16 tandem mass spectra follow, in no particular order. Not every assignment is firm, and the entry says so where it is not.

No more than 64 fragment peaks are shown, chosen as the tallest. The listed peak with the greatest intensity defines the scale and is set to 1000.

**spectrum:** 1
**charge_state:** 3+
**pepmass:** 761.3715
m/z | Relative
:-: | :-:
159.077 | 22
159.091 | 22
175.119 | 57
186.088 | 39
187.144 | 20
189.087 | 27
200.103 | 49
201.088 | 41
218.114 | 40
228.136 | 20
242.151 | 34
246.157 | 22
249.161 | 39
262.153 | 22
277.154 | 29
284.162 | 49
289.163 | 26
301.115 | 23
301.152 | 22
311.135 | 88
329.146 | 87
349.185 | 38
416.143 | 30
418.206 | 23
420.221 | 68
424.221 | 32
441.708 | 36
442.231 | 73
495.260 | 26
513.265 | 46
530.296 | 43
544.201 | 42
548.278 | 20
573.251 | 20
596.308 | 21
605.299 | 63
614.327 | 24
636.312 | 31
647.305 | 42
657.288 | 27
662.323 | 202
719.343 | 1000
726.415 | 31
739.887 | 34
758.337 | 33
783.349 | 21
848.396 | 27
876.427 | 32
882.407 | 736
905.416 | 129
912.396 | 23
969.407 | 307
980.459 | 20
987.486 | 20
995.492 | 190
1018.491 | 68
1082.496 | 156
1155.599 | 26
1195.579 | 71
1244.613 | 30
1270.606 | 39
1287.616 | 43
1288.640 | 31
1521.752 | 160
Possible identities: {"TSLGK[Carbamyl]TIQDDGQLYGGGQASSR": "90%"}
Bond coverage: 12 of 21
Interpreted peaks: 159.08 [internal AS]; 175.12 [y1]; 186.09 [internal GQ]; 189.09 [b2]; 200.10 [internal QA]; 242.15 [internal IQ]; 249.16 [internal LY-28]; 262.15 [y2]; 277.15 [internal LY]; 284.16 [b3-18]; 301.12 [internal DGQ]; 349.19 [y3]; 416.14 [internal QDDG]; 420.22 [y4]; 441.71 [y9^2]; 513.27 [b5-17]; 530.30 [b5]; 548.28 [y5]; 605.30 [y6]; 662.32 [y7]; 719.34 [y8]; 726.42 [b7-18]; 882.41 [y9]; 995.49 [y10]; 1270.61 [b12-17]; 1287.62 [b12]

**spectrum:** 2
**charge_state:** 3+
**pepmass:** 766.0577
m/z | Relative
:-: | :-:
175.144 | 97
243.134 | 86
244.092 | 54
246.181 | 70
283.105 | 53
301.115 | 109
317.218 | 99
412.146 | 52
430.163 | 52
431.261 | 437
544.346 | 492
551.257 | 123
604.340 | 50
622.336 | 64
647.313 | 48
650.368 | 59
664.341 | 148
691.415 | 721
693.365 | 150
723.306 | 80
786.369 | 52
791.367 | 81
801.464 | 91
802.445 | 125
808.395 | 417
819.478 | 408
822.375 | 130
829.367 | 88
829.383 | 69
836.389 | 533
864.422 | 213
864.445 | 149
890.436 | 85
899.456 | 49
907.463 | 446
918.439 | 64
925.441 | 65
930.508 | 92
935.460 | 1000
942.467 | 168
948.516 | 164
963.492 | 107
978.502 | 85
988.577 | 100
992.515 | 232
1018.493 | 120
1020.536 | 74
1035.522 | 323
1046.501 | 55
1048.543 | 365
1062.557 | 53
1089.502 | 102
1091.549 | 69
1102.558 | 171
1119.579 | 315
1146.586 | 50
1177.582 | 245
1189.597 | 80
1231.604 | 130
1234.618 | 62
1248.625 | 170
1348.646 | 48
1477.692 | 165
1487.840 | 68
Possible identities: no confident match

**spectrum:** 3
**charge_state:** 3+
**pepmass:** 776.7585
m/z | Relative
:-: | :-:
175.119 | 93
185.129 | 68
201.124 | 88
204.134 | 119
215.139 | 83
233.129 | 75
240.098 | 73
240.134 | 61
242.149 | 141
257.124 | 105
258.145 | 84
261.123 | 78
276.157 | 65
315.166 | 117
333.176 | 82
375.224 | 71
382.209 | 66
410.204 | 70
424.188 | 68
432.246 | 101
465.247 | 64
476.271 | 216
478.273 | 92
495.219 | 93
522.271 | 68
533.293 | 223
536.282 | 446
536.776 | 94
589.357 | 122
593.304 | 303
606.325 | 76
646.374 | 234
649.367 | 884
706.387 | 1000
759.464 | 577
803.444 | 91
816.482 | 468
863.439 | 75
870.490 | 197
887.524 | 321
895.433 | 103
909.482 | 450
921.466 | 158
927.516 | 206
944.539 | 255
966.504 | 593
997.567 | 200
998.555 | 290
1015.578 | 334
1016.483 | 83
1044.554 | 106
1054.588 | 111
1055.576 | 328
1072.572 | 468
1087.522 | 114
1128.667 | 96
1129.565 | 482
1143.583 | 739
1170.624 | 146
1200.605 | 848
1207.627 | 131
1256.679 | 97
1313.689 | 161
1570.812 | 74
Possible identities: {"DLVH[Carbamidomethyl]AIPYYAIQQGLLTVEK": "40%", "D[Carbamidomethyl]LVHAIPYYAIQQGLLTVEK": "15%"}
The fragments leave the site open.
Interpreted peaks for the first candidate: 185.13 [internal AI]; 201.12 [a2]; 215.14 [internal LT]; 233.13 [internal PY-28]; 242.15 [internal IQ]; 257.12 [internal QQ]; 258.15 [y2-18]; 261.12 [internal PY]; 276.16 [y2]; 375.22 [y3]; 424.19 [internal PYY]; 476.27 [y4]; 522.27 [b4]; 589.36 [y5]; 593.30 [b5]; 706.39 [b6]; 759.46 [y7]; 803.44 [b7]; 870.49 [y8-17]; 887.52 [y8]; 966.50 [b8]; 997.57 [y9-18]; 998.56 [y9-17]; 1015.58 [y9]; 1128.67 [y10]; 1129.57 [b9]; 1200.61 [b10]; 1313.69 [b11]

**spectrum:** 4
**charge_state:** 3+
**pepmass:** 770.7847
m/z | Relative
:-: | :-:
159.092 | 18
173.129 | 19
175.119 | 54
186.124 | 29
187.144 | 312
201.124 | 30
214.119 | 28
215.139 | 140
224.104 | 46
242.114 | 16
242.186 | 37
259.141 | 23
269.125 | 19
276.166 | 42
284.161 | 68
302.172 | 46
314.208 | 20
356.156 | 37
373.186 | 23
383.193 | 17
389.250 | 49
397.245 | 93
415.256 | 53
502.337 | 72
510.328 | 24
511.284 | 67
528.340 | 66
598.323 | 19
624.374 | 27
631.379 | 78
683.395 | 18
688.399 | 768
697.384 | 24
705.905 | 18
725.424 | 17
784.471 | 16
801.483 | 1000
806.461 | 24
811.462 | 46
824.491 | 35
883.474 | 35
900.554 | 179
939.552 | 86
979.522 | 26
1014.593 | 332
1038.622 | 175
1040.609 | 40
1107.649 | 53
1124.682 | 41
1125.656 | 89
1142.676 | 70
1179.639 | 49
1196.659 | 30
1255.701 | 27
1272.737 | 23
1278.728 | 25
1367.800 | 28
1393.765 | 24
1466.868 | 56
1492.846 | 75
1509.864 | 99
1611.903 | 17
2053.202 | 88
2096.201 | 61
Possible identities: {"TLSIIKPDAVSK[Carbamyl]NVIGEILTR": "90%"}
Bond coverage: 16 of 20
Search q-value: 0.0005
Interpreted peaks: 173.13 [internal LS-28]; 175.12 [y1]; 186.12 [y3-18^2]; 187.14 [a2]; 201.12 [internal LS]; 214.12 [internal NV]; 215.14 [b2]; 242.19 [internal IK]; 259.14 [y2-17]; 276.17 [y2]; 284.16 [b3-18]; 302.17 [b3]; 314.21 [internal LSI]; 373.19 [internal SK[Carbamyl]N]; 383.19 [internal PDAV]; 389.25 [y3]; 397.25 [b4-18]; 415.26 [b4]; 502.34 [y4]; 510.33 [b5-18]; 528.34 [b5]; 631.38 [y5]; 688.40 [y6]; 697.38 [b13-17^2]; 705.91 [b13^2]; 801.48 [y7]; 900.55 [y8]; 939.55 [b9]; 1014.59 [y9]; 1038.62 [b10]; 1107.65 [b11-18]; 1125.66 [b11]; 1255.70 [y11-17]; 1272.74 [y11]; 1393.77 [b13-17]; 1492.85 [b14-17]; 1509.86 [b14]; 2096.20 [y19]

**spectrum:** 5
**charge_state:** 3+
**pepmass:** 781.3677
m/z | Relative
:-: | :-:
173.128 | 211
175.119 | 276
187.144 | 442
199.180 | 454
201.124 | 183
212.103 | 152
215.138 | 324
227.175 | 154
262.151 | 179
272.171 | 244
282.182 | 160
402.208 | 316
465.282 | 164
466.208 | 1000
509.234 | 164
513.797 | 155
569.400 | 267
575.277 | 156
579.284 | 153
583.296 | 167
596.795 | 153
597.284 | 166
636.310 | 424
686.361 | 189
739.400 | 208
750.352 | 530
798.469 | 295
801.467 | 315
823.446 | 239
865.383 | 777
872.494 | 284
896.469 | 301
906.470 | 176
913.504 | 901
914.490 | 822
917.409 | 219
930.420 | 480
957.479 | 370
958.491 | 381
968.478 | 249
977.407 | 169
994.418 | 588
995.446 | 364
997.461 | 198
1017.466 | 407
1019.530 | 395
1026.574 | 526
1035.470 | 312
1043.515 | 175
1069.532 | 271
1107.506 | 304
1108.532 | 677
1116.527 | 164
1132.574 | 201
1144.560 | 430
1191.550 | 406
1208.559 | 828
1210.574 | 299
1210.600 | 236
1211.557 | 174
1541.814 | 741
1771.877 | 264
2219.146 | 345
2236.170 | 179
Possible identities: {"VSFDK[Carbamyl]EANTVTLEDNGIGM[Oxidation]SR": "75%", "[Carbamyl]-VSFDKEANTVTLEDNGIGM[Oxidation]SR": "15%"}
The fragments leave the site open.
Interpreted peaks for the first candidate: 175.12 [y1]; 262.15 [y2]; 402.21 [y4-64]; 466.21 [y4]; 509.23 [b9-18^2]; 579.28 [y5]; 636.31 [y6]; 686.36 [y7-64]; 750.35 [y7]; 865.38 [y8]; 917.41 [b8-17]; 930.42 [b17-17^2]; 977.41 [y9-17]; 994.42 [y9]; 1017.47 [b9-18]; 1035.47 [b9]; 1043.52 [y10-64]; 1107.51 [y10]; 1116.53 [b10-18]; 1144.56 [y11-64]; 1191.55 [y11-17]; 1208.56 [y11]

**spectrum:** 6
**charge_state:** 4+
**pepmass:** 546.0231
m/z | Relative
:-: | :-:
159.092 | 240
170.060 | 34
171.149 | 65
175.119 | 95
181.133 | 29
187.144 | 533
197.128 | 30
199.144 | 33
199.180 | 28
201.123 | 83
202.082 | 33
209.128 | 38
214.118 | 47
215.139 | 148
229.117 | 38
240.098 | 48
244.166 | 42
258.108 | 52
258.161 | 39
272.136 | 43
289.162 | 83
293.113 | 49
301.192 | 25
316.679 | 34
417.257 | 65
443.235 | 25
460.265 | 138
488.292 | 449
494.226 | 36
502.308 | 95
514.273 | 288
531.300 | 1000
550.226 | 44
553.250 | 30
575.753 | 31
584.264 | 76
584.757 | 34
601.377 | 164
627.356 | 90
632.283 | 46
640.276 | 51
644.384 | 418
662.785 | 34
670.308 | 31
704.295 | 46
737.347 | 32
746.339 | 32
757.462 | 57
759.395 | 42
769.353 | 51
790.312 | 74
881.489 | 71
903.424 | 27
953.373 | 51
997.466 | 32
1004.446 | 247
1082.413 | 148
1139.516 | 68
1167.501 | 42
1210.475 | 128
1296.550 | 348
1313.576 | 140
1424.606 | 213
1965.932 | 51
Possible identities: {"TLNDM[Oxidation]RQEYEQLIAK[Carbamyl]NR": "90%"}
Bond coverage: 10 of 16
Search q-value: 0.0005
Interpreted peaks: 175.12 [y1]; 187.14 [a2]; 197.13 [b2-18]; 215.14 [b2]; 240.10 [internal QE-18]; 258.11 [internal QE]; 272.14 [y2-17]; 289.16 [y2]; 293.11 [internal EY]; 301.19 [a3]; 443.24 [y3-17]; 460.27 [y3]; 514.27 [y4-17]; 531.30 [y4]; 575.75 [b9-17^2]; 584.26 [b9^2]; 627.36 [y5-17]; 644.38 [y5]; 704.30 [b11-17^2]; 757.46 [y6]; 769.35 [b12^2]; 1004.45 [b8]; 1139.52 [a9]; 1167.50 [b9]; 1296.55 [b10]; 1424.61 [b11]

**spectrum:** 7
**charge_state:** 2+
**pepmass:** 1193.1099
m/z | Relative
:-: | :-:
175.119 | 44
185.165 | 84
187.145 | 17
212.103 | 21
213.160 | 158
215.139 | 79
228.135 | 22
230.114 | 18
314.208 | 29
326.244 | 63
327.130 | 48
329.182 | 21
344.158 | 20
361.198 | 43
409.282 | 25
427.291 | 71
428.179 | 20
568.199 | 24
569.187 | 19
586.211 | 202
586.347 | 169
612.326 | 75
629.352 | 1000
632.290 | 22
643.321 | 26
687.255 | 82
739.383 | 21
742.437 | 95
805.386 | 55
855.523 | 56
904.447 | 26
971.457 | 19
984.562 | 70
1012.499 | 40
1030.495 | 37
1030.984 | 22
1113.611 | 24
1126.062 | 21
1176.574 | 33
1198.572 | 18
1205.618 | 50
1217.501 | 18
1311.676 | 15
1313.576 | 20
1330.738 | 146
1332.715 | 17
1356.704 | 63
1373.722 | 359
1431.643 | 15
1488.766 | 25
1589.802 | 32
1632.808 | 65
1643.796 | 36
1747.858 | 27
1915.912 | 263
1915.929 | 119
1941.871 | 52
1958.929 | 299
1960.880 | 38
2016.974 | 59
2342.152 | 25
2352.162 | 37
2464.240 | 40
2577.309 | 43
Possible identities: {"LVITPNDGSDPYEELIPK[Carbamyl]WR": "90%"}
Bond coverage: 13 of 19
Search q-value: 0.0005
Interpreted peaks: 175.12 [y1]; 185.17 [a2]; 187.15 [internal IT-28]; 212.10 [internal PN]; 213.16 [b2]; 215.14 [internal IT]; 314.21 [internal VIT]; 326.24 [b3]; 327.13 [internal PND]; 361.20 [y2]; 409.28 [b4-18]; 427.29 [b4]; 428.18 [internal TPND]; 586.21 [internal PNDGSD]; 612.33 [y4-17]; 629.35 [y4]; 632.29 [internal PYEEL]; 742.44 [y5]; 855.52 [y6]; 971.46 [y16-17^2]; 984.56 [y7]; 1012.50 [b10]; 1030.50 [y17^2]; 1113.61 [y8]; 1356.70 [y10-17]; 1373.72 [y10]; 1488.77 [y11]; 1632.81 [y13]; 1643.80 [b15]; 1958.93 [y16]

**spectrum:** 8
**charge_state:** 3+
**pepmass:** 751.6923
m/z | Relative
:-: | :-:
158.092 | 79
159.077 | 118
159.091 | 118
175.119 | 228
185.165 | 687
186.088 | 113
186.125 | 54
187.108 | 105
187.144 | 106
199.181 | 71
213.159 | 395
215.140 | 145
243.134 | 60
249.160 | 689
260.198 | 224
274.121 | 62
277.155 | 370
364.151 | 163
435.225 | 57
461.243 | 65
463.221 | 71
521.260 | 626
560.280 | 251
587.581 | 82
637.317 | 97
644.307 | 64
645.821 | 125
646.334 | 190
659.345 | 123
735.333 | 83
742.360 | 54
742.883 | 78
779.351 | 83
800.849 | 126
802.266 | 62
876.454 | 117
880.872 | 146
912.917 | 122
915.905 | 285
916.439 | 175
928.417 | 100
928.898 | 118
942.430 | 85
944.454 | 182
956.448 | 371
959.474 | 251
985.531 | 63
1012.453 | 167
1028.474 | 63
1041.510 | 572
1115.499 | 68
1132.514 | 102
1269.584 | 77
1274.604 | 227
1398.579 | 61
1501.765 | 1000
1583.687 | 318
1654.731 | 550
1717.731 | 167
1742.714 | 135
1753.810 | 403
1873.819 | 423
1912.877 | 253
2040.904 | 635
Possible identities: {"VLESAVANAEHNEGADVD[Carbamidomethyl]DLK": "35%", "VLESAVANAEHNEGADVDD[Carbamidomethyl]LK": "35%"}
The fragments leave the site open.
Interpreted peaks for the first candidate: 185.17 [a2]; 213.16 [b2]; 260.20 [y2]; 646.33 [y5]; 735.33 [y13^2]; 912.92 [y17^2]; 956.45 [y18^2]; 1012.45 [y19-17^2]; 1115.50 [y10-17]; 1132.51 [y10]; 1269.58 [y11]; 1583.69 [y14]; 1654.73 [y15]; 1753.81 [y16]; 2040.90 [y19]

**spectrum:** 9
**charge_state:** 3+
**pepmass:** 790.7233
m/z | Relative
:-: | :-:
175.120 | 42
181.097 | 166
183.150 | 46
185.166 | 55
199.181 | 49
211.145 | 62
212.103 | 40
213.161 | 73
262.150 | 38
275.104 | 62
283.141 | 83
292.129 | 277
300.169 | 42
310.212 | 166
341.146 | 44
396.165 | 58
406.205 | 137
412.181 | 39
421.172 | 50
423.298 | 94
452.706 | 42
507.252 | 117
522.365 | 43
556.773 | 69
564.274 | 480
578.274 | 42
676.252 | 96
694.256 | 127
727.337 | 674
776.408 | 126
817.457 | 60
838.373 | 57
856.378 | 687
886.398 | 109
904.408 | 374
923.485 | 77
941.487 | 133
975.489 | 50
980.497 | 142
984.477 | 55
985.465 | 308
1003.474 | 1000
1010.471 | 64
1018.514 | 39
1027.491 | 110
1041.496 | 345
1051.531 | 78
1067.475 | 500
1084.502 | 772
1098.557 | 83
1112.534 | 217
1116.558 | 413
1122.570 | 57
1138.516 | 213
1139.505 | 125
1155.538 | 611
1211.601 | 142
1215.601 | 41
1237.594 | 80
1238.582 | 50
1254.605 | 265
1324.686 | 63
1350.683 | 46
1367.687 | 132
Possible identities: {"YQEDGTPLVIVAGK[Carbamyl]EYGTGSSR": "90%"}
Bond coverage: 14 of 21
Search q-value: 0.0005
Interpreted peaks: 175.12 [y1]; 183.15 [internal PL-28]; 185.17 [internal LV-28]; 211.15 [internal PL]; 213.16 [internal LV]; 262.15 [y2]; 275.10 [b2-17]; 292.13 [b2]; 300.17 [internal AGK[Carbamyl]]; 310.21 [internal PLV]; 406.21 [y4]; 421.17 [b3]; 423.30 [internal PLVI]; 507.25 [y5]; 522.37 [internal PLVIV]; 564.27 [y6]; 578.27 [y11^2]; 676.25 [b6-18]; 727.34 [y7]; 838.37 [y8-18]; 856.38 [y8]; 886.40 [b8-18]; 904.41 [b8]; 985.47 [b9-18]; 1003.47 [b9]; 1067.48 [y10-17]; 1084.50 [y10]; 1116.56 [b10]; 1138.52 [y11-17]; 1155.54 [y11]; 1254.61 [y12]; 1367.69 [y13]

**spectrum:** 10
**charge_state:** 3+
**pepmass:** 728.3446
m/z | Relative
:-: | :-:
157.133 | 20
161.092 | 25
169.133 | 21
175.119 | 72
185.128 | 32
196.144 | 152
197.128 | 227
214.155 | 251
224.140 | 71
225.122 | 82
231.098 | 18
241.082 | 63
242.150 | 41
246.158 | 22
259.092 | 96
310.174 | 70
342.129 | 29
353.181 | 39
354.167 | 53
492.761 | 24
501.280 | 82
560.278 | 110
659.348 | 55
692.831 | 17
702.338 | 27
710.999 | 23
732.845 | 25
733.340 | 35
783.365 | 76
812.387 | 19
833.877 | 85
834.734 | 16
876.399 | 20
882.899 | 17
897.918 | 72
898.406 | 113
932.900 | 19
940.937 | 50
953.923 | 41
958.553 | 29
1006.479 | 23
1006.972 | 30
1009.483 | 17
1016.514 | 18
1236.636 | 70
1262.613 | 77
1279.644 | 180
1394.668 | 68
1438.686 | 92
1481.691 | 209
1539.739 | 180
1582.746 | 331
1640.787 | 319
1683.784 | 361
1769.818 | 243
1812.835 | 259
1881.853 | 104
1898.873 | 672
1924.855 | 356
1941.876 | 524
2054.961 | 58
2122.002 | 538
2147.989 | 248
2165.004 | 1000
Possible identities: {"QIEETTSDYDREK[Carbamyl]LQER": "40%"}
Interpreted peaks: 175.12 [y1]; 214.16 [a2]; 224.14 [b2-18]; 225.12 [b2-17]; 231.10 [internal ET]; 241.08 [internal EE-18]; 242.15 [b2]; 259.09 [internal EE]; 353.18 [b3-18]; 354.17 [b3-17]; 492.76 [y7-17^2]; 501.28 [y7^2]; 702.34 [b6]; 732.85 [y11-17^2]; 783.37 [y12-17^2]; 833.88 [y13-17^2]; 876.40 [b14^2]; 897.92 [y14-18^2]; 898.41 [y14-17^2]; 1262.61 [y9-17]; 1279.64 [y9]; 1394.67 [y10]; 1481.69 [y11]; 1582.75 [y12]; 1683.78 [y13]; 1812.84 [y14]; 1924.86 [y15-17]; 1941.88 [y15]; 2054.96 [y16]

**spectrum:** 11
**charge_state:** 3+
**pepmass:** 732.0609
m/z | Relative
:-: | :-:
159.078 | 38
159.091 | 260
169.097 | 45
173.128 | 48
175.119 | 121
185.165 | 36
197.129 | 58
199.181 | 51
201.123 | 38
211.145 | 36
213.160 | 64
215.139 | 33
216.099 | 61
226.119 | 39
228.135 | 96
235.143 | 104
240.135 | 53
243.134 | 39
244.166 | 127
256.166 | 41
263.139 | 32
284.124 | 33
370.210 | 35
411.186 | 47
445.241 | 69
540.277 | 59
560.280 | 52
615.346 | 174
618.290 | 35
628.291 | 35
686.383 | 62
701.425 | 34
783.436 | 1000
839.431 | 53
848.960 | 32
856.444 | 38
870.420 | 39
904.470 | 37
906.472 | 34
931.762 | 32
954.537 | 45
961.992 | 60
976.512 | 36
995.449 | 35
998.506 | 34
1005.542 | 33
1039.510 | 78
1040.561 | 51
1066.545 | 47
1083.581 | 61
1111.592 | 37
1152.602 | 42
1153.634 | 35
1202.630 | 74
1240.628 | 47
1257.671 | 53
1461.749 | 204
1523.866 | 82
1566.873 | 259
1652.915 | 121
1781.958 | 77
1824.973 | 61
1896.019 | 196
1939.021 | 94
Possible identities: {"AALNEELEKIEK[Carbamyl]PAGISNPK": "90%"}
Bond coverage: 12 of 19
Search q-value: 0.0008
Interpreted peaks: 169.10 [internal PA]; 173.13 [internal IS-28]; 201.12 [internal IS]; 215.14 [internal EL-28]; 226.12 [internal PAG]; 228.14 [internal LN]; 243.13 [internal EL]; 244.17 [y2]; 256.17 [b3]; 370.21 [b4]; 445.24 [y4]; 540.28 [internal PAGISN]; 615.35 [y6]; 628.29 [b6]; 686.38 [y7]; 783.44 [y8]; 870.42 [b8]; 904.47 [y16-17^2]; 954.54 [y9]; 998.51 [b9]; 1066.55 [y10-17]; 1083.58 [y10]; 1111.59 [b10]; 1240.63 [b11]; 1566.87 [y14]; 1824.97 [y16]; 1939.02 [y17]

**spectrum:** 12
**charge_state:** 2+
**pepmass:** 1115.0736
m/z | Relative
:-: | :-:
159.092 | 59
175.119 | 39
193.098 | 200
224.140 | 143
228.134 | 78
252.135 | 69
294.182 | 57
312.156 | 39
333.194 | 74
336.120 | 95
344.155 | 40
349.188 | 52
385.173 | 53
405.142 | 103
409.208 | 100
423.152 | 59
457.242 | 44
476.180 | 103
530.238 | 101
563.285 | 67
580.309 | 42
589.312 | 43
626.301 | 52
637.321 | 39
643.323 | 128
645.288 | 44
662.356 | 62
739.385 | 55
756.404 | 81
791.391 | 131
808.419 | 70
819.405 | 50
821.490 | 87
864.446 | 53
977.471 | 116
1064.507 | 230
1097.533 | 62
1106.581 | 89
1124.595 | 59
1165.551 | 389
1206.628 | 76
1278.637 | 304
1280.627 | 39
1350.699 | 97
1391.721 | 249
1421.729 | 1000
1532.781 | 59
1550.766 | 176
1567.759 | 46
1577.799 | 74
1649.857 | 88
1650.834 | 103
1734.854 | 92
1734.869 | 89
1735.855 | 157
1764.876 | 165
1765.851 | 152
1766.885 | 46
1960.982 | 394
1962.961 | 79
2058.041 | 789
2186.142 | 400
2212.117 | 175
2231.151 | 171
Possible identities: {"K[Carbamyl]PPVDVEPAETSDLAYSLVR": "35%"}
Interpreted peaks: 175.12 [y1]; 252.14 [b2-17]; 294.18 [internal PPV]; 312.16 [internal PVD]; 349.19 [b3-17]; 409.21 [internal PPVD]; 563.29 [b5-17]; 580.31 [b5]; 637.32 [internal PPVDVE]; 662.36 [b6-17]; 791.39 [b7-17]; 808.42 [b7]; 821.49 [y7]; 1124.60 [y10]; 1421.73 [y13]; 1550.77 [y14]; 1764.88 [y16]; 1960.98 [y18]; 2058.04 [y19]

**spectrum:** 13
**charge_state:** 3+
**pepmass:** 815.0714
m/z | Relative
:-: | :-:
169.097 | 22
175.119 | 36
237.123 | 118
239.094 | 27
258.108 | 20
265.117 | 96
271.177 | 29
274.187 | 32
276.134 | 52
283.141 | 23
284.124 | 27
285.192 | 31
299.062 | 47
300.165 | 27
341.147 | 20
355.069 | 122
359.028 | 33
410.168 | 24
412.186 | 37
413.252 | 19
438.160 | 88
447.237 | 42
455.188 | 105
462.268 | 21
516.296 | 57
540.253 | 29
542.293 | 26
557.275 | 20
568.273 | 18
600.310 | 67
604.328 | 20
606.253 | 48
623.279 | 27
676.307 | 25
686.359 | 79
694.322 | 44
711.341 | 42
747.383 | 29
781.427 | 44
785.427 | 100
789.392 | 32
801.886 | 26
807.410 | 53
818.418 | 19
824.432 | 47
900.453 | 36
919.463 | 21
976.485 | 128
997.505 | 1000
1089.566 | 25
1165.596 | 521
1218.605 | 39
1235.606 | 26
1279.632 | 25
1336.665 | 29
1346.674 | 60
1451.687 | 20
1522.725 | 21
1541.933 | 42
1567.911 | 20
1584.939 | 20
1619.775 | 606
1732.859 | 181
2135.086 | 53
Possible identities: {"TYFQK[Carbamyl]LPADGNPAPDVSHSTVR": "90%"}
Bond coverage: 17 of 21
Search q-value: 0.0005
Interpreted peaks: 169.10 [internal PA]; 175.12 [y1]; 237.12 [a2]; 265.12 [b2]; 274.19 [y2]; 276.13 [internal FQ]; 283.14 [internal NPA]; 284.12 [internal PAD]; 285.19 [internal K[Carbamyl]L]; 300.17 [y5^2]; 341.15 [internal PADG]; 412.19 [b3]; 413.25 [internal QK[Carbamyl]L]; 447.24 [internal FQK[Carbamyl]]; 455.19 [internal PADGN]; 462.27 [y4]; 623.28 [internal PDVSHS]; 686.36 [y6]; 694.32 [b5-17]; 711.34 [b5]; 785.43 [y7]; 801.89 [y16-17^2]; 807.41 [b6-17]; 824.43 [b6]; 900.45 [y8]; 997.51 [y9]; 1165.60 [y11]; 1279.63 [y12]; 1336.67 [y13]; 1451.69 [y14]; 1522.73 [y15]; 1619.78 [y16]; 1732.86 [y17]

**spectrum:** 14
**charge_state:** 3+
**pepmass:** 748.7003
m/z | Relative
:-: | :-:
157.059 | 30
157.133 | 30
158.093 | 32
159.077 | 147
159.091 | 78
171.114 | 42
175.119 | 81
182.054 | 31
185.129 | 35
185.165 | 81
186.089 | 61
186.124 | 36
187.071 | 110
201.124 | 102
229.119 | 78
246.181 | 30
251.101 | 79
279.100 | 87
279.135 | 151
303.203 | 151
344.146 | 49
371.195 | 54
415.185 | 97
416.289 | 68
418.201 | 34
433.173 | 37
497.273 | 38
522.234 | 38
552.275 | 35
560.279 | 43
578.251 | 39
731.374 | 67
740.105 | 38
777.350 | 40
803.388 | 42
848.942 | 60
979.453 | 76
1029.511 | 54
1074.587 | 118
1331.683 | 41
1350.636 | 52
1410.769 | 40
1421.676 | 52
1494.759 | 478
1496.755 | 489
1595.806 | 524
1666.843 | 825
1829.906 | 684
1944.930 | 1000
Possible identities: {"ADIDYATYE[Carbamidomethyl]AHTTYGVIGVK": "55%", "ADIDYATYEAH[Carbamidomethyl]TTYGVIGVK": "15%"}
The fragments leave the site open.
Interpreted peaks for the first candidate: 159.08 [a2]; 171.11 [internal IG]; 187.07 [b2]; 201.12 [internal DI-28]; 229.12 [internal DI]; 246.18 [y2]; 303.20 [y3]; 344.15 [internal DID]; 415.19 [b4]; 416.29 [y4]; 578.25 [b5]; 1029.51 [y18^2]; 1074.59 [y10]; 1331.68 [y12]; 1494.76 [y13]; 1595.81 [y14]; 1666.84 [y15]; 1829.91 [y16]; 1944.93 [y17]

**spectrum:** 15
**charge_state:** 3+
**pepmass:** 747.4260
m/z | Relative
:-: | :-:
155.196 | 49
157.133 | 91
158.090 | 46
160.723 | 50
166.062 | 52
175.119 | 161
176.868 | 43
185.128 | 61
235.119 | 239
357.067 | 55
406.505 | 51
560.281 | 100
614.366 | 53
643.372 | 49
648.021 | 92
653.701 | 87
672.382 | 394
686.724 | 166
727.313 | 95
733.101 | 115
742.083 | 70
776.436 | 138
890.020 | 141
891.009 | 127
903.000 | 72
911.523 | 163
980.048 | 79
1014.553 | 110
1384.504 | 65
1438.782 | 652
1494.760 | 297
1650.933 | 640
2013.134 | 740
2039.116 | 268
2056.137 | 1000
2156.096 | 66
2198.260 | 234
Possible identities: {"LAPHK[Carbamyl]VIPGNRPSNTLVVER": "35%"}
Interpreted peaks: 157.13 [a2]; 158.09 [y1-17]; 175.12 [y1]; 185.13 [b2]; 235.12 [internal PH]; 653.70 [y17^3]; 672.38 [b6-17]; 776.44 [y14^2]; 903.00 [y16-17^2]; 911.52 [y16^2]; 980.05 [y17^2]; 1014.55 [y9]; 1438.78 [y13]; 1650.93 [y15]; 2039.12 [y18-17]; 2056.14 [y18]

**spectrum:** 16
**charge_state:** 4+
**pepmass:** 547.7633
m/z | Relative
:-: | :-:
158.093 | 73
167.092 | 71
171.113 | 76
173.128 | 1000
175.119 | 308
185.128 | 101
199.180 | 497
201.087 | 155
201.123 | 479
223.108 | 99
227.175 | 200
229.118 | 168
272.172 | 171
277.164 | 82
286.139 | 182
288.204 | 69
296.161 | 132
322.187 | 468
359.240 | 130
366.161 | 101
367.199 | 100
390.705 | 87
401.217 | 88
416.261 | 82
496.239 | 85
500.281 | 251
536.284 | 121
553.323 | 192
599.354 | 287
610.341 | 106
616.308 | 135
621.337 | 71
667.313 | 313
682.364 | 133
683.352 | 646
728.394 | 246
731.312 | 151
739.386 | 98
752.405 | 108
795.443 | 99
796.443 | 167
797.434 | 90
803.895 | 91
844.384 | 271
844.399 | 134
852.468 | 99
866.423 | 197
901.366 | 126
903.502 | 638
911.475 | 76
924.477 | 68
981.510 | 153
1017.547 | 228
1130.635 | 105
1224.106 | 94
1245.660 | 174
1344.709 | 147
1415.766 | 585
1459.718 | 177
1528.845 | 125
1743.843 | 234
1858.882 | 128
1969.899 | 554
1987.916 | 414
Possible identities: {"SLEDHFDISYE[Carbamidomethyl]LEHQIR": "35%", "SLEDHFDISYELE[Carbamidomethyl]HQIR": "25%", "SLEDHFD[Carbamidomethyl]ISYELEHQIR": "5%"}
The fragments leave the site open.
Interpreted peaks for the first candidate: 158.09 [y1-17]; 173.13 [a2]; 175.12 [y1]; 201.12 [b2]; 277.16 [y4^2]; 288.20 [y2]; 416.26 [y3]; 553.32 [y4]; 616.31 [y9^2]; 682.36 [y5]; 795.44 [y6]; 803.90 [y12^2]; 981.51 [y7]; 1459.72 [y11]; 1743.84 [y13]; 1858.88 [y14]; 1969.90 [y15-18]; 1987.92 [y15]

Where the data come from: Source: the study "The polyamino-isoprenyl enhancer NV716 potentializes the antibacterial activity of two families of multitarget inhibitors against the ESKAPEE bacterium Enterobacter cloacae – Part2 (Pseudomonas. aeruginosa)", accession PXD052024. Sample origin: Pseudomonas aeruginosa BWHPSA046. Digestion enzyme: trypsin. Recorded on Q Exactive Plus. Where isotope peaks gave a fragment's charge, it was converted to its singly charged m/z.